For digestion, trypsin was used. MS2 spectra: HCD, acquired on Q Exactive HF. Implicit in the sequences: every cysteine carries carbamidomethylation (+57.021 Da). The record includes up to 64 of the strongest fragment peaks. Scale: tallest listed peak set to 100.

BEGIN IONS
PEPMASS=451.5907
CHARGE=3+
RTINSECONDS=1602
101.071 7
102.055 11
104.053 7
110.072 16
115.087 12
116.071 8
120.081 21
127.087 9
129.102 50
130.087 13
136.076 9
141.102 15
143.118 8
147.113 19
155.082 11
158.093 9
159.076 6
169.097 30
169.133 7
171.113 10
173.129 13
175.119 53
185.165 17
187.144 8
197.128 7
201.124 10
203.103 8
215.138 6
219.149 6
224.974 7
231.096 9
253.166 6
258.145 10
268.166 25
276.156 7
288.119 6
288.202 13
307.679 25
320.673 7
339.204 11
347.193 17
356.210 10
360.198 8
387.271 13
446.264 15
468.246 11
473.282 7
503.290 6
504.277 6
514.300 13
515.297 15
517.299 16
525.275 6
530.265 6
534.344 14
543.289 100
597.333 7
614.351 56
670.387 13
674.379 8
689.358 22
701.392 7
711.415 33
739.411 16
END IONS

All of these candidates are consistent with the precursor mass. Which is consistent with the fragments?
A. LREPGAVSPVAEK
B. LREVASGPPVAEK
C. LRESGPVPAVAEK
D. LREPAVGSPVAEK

LRESGPVPAVAEK, labeled C. b and y ion matches: 4 for A, 4 for B, 10 for C and 4 for D.

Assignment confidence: secure
What each peak is: 147.113 (y1+), 276.156 (y2+), 347.193 (y3+), 446.264 (y4+), 517.299 (y5+), 614.351 (y6+), 307.679 (y6++), 543.289 (b5+), 320.673 (b6++), 739.411 (b7+), 129.102 (y1-H2O+), 130.087 (y1-NH3+), 258.145 (y2-H2O+), 253.166 (b2-NH3+), 127.087 (b2-NH3++), 525.275 (b5-H2O+), 515.297 (a5+), 711.415 (a7+), 268.166 (internal-VPA), 339.204 (internal-PAVA), 468.246 (internal-PAVAE), 102.055 (Imm-E)